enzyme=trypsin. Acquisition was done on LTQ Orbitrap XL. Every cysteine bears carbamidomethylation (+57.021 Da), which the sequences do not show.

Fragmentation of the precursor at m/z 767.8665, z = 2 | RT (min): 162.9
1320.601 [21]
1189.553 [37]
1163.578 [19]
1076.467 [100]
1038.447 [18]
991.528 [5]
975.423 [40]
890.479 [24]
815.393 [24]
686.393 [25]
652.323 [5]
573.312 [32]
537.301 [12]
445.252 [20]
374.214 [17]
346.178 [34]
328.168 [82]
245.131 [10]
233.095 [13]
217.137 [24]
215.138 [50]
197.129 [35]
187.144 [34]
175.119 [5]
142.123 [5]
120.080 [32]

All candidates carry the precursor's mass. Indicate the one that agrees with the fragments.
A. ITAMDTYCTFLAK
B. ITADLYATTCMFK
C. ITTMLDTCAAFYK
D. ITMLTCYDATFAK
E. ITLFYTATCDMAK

Which one? D, ITMLTCYDATFAK.

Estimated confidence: 0.99
Annotation:
  120.080 F immonium
  187.144 a2
  197.129 b2-H2O
  215.138 b2
  217.137 int. ML-CO
  233.095 int. TM
  245.131 int. ML
  328.168 b3-H2O
  346.178 b3
  537.301 y5
  652.323 y6
  815.393 y7
  975.423 y8
  1076.467 y9
  1189.553 y10
  1320.601 y11